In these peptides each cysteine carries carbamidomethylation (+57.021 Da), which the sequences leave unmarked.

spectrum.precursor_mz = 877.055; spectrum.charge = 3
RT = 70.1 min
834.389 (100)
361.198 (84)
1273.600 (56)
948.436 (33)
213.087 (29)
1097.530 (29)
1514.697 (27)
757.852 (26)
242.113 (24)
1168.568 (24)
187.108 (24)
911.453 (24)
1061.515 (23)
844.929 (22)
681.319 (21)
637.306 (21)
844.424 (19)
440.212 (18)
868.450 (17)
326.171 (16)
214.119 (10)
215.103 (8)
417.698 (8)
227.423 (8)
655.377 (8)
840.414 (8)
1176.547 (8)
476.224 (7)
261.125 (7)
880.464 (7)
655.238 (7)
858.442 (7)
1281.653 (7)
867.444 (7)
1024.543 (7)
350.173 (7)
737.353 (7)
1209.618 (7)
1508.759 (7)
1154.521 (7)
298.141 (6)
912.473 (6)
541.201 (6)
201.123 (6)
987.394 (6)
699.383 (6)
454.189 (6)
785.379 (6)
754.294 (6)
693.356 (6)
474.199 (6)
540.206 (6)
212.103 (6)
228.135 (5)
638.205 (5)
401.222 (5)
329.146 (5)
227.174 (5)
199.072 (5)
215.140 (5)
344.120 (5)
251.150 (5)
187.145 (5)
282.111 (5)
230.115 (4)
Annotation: {"361.198": "y2 +WR", "476.224": "y3 +D", "834.389": "y6 +PNF", "417.698": "y6 2+", "948.436": "y7 +N", "1061.515": "y8 +L", "1176.547": "y9 +D", "1273.600": "y10 +P", "637.306": "y10 2+", "1514.697": "y13 +PGS", "757.852": "y13 2+", "215.103": "b2 +DV", "329.146": "b3 +N", "987.394": "b10", "540.206": "b5-H2O", "655.238": "b7-NH3", "754.294": "b8-NH3", "187.108": "a2", "212.103": "int NP", "213.087": "int PD", "214.119": "int VN", "228.135": "int LN", "230.115": "int TQ", "242.113": "int PGS", "326.171": "int PDL", "344.120": "int NND", "440.212": "int PDLN", "474.199": "int PNFD"}
Peptide: DVNNDGGVDTQPGSPDLNPNFDWR
Assignment confidence: 90%
Elemental formula: C111H161N33O42 | Calculated monoisotopic mass: 2628.1477 Da | Intensity explained: 63% | Bond coverage: 11 of 23 | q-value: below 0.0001 | From protein: Porin (MXAN_3553, Q1D6H7) | Measured neutral mass: 2628.143 Da | Residues whose order the peaks leave open: D1-V2, N4-T10, P12-S14, P19-F21, W23-R24

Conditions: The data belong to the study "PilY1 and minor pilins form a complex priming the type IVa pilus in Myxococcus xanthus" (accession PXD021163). Sample: Myxococcus xanthus DK 1622. The sample: strain: DK1622 derivative. The proteins had been digested by trypsin. Acquisition was done on Q Exactive.